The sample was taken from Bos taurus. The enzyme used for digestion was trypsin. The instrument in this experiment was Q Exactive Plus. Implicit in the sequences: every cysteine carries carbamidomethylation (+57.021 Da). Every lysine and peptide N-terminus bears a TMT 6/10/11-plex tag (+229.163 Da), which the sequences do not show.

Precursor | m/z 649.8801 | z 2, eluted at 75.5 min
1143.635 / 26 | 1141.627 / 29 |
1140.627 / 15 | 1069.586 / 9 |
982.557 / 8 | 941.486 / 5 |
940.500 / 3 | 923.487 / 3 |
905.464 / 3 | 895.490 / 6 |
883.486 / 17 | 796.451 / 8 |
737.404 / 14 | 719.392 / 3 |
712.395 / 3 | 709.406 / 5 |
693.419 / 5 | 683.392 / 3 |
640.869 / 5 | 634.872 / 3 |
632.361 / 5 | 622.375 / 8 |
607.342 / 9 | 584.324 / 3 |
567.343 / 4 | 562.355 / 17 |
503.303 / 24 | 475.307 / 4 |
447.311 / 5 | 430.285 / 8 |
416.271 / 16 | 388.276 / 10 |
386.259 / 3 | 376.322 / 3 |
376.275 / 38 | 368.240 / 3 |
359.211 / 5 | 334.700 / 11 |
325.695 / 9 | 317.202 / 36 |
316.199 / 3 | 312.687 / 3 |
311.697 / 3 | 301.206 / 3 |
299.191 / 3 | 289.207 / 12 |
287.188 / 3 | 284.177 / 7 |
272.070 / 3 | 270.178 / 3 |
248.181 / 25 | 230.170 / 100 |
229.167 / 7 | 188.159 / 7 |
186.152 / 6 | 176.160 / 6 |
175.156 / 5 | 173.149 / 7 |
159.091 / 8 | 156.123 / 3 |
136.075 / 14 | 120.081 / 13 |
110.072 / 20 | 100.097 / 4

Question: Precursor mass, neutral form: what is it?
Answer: The value is 1297.746 Da, the product of (m/z − 1.00728) and 2.

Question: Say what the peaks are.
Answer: 230.170 = intact tag; 376.275 = y1; 317.202 = b1; 503.303 = b3; 562.355 = y2; 883.486 = y5; 416.271 = b2; 737.404 = b5; 120.081 = Imm-F; 289.207 = a1; 388.276 = a2; 796.451 = y4; 982.557 = y6; 159.091 = Imm-W; 895.490 = a6; 640.869 = p-18^2; 632.361 = b4-18; 709.406 = a5; 475.307 = a3; 719.392 = b5-18; 923.487 = b6; 905.464 = b6-18

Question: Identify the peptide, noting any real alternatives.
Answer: SVSFSWK [0.95]

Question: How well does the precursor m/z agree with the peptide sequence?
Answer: By calculation the m/z is 649.8791, which means an error of +1.6 ppm.